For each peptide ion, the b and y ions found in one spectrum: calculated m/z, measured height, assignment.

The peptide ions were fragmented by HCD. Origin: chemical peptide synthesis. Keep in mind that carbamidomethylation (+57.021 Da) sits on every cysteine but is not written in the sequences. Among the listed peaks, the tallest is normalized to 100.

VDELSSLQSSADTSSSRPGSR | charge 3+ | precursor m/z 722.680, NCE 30
175.119 4 y1+
215.103 29 b2+
344.145 38 b3+
416.225 6 y4+
417.215 2 y8++
457.229 7 b4+
467.739 14 y9++
525.252 2 y10++
544.261 3 b5+
560.771 4 y11++
604.287 10 y12++
631.293 1 b6+
647.803 35 y13++
711.832 41 y14++
744.377 1 b7+
768.374 26 y15++
811.890 49 y16++
833.422 2 y8+
855.406 100 y17++
911.948 24 y18++
934.470 4 y9+
959.468 2 b9+
976.469 19 y19++
1033.983 15 y20++

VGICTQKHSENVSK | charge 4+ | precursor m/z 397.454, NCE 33
147.113 19 y1+
157.097 5 b2+
234.145 47 y2+
270.181 1 b3+
333.213 9 y3+
394.210 1 b7++
400.698 8 y7++
439.879 18 y11+++
447.256 11 y4+
462.740 1 b8++
464.746 5 y8++
477.573 5 y12+++
496.581 7 y13+++
506.256 2 b9++
576.299 7 y5+
579.299 28 y10++
627.798 4 b11++
659.314 100 y11++
659.318 100 b6+
663.331 28 y6+
677.333 1 b12++
800.390 30 y7+
924.472 3 b8+
928.485 12 y8+
1056.543 5 y9+

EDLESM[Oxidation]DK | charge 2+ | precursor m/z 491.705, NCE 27
147.113 8 y1+
245.077 18 b2+
262.140 11 y2+
358.161 3 b3+
369.671 13 y6++
409.175 12 y3+
427.184 1 y7++
487.203 1 b4+
496.207 100 y4+
625.250 68 y5+
738.334 27 y6+
853.361 8 y7+

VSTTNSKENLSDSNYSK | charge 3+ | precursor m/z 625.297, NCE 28
147.113 3 y1+
187.108 28 b2+
234.145 8 y2+
389.203 1 b4+
397.208 4 y3+
400.675 4 y7++
457.217 2 y8++
481.233 4 b9++
511.251 4 y4+
537.775 2 b10++
590.278 1 b6+
598.283 16 y5+
642.807 4 y11++
686.323 16 y12++
713.310 23 y6+
743.344 39 y13++
793.868 47 y14++
800.342 55 y7+
844.392 100 y15++
847.416 1 b8+
887.908 98 y16++
913.426 7 y8+
961.458 7 b9+
1027.469 8 y9+
1074.543 1 b10+
1156.512 8 y10+
1371.639 1 y12+

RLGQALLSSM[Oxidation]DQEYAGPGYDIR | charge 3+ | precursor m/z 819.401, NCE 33
175.119 46 y1+
288.203 53 y2+
455.272 16 b4+
526.310 25 b5+
639.394 36 b6+
720.367 52 y6+
723.356 11 b13++
752.478 56 b7+
777.389 100 y7+
839.510 22 b8+
848.426 57 y8+
1001.465 21 y18++
1011.489 54 y9+
1140.532 15 y10+
1188.604 14 b11+
1445.705 11 b13+

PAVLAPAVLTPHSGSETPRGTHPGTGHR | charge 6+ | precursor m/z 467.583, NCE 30
169.097 55 b2+
175.119 13 y1+
208.779 4 y6+++
264.138 8 y5++
268.166 60 b3+
312.178 1 y2+
312.664 100 y6++
369.199 5 y3+
381.194 2 y7++
381.250 38 b4+
425.222 10 y12+++
431.718 6 y8++
452.287 69 b5+
468.236 65 y13+++
470.247 13 y4+
497.247 15 y14+++
516.254 9 y15+++
527.268 24 y5+
538.279 9 y10++
545.265 33 y16+++
549.340 2 b6+
586.805 5 y11++
590.951 43 y17+++
620.377 13 b7+
623.302 72 y18+++
624.321 22 y6+
637.329 4 y12++
656.984 12 y19+++
694.679 7 y20+++
727.702 4 y21+++
751.381 7 y22+++
773.877 6 y15++
817.393 25 y16++
885.923 4 y17++
934.449 8 y18++

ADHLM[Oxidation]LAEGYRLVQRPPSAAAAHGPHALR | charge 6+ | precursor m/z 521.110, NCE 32
175.119 26 y1+
180.124 1 y3++
187.071 6 b2+
219.111 2 b4++
248.653 13 y4++
263.149 18 y7+++
286.828 10 y8+++
288.203 15 y2+
292.628 24 b5++
297.180 16 y5++
310.507 24 y9+++
324.130 51 b3+
325.690 65 y6++
334.186 18 y10+++
349.171 7 b6++
357.865 3 y11+++
359.240 36 y3+
384.689 4 b7++
394.220 100 y7++
429.738 40 y8++
437.214 27 b4+
449.210 2 b8++
451.578 8 y14+++
465.257 65 y9++
496.299 13 y4+
500.775 37 y10++
503.611 3 y15+++
536.294 11 y11++
546.297 13 y16+++
579.320 10 y17+++
579.810 4 y12++
584.250 63 b5+
590.642 5 b15+++
593.352 45 y5+
622.993 6 b16+++
628.336 9 y13++
650.373 73 y6+
676.863 14 y14++
684.355 22 b18+++
697.334 32 b6+
708.034 32 b19+++
731.713 16 b20+++
755.392 15 b21+++
768.371 4 b7+
779.071 5 b22+++
785.424 7 y22+++
787.432 7 y7+

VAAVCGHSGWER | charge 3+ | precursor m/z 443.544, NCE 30
171.113 46 b2+
175.119 17 y1+
242.150 11 b3+
304.162 5 y2+
386.180 18 y6++
414.691 11 y7++
490.241 2 y3+
494.706 100 y8++
544.241 40 y9++
547.262 17 y4+
579.759 57 y10++
615.278 51 y11++
634.294 44 y5+
771.353 19 y6+
828.375 52 y7+
988.405 60 y8+
1087.474 6 y9+

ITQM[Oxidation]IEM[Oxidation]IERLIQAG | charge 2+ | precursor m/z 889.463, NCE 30
147.076 3 y2+
215.139 7 b2+
275.135 24 y3+
343.198 14 b3+
388.219 4 y4+
490.233 36 b4+
603.317 11 b5+
639.315 100 b10++
657.404 17 y6+
695.857 36 b11++
732.360 5 b6+
752.399 5 b12++
786.447 19 y7+
879.395 5 b7+
899.531 10 y8+
992.479 3 b8+
1046.566 14 y9+
1175.609 34 y10+
1277.623 7 b10+
1288.693 15 y11+
1390.707 14 b11+
1435.728 10 y12+
1503.791 19 b12+

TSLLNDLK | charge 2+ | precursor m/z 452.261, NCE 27
147.113 14 y1+
189.087 50 b2+
260.197 24 y2+
302.171 8 b3+
358.221 13 y6++
375.224 6 y3+
401.737 6 y7++
489.267 34 y4+
602.351 76 y5+
644.325 2 b6+
715.435 100 y6+
802.467 34 y7+

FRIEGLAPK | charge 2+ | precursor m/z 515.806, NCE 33
147.113 12 y1+
244.166 82 y2+
302.166 4 b5++
304.177 2 b2+
315.203 8 y3+
358.708 1 b6++
394.227 1 b7++
417.261 1 b3+
442.272 1 y8++
442.753 1 b8++
485.308 2 y5+
546.303 6 b4+
603.325 9 b5+
614.351 1 y6+
716.409 30 b6+
727.435 4 y7+
787.446 100 b7+
884.499 1 b8+

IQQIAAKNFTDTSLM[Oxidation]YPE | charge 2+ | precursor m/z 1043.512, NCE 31
242.150 19 b2+
245.113 100 y2+
370.208 20 b3+
408.177 26 y3+
483.293 6 b4+
554.330 4 b5+
555.212 2 y4+
615.828 3 b11++
625.367 7 b6+
666.351 2 b12++
709.867 3 b13++
753.462 2 b7+
766.409 1 b14++
867.505 3 b8+
1014.573 3 b9+
1115.621 3 b10+
1230.648 4 b11+
1331.695 3 b12+
1418.727 2 b13+
1531.812 2 b14+
1678.847 1 b15+
1841.910 2 b16+

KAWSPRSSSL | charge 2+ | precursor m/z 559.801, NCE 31
132.102 8 y1+
200.139 13 b2+
219.134 3 y2+
386.219 7 b3+
473.251 3 b4+
494.254 3 b9++
549.299 1 y5+
646.352 31 y6+
733.384 43 y7+
919.463 100 y8+
990.500 83 y9+

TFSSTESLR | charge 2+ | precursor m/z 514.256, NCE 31
175.119 3 y1+
249.123 16 b2+
288.203 1 y2+
303.166 1 y5++
336.155 2 b3+
375.235 5 y3+
463.733 1 y8++
504.278 5 y4+
605.325 9 y5+
692.357 17 y6+
779.389 100 y7+
926.458 3 y8+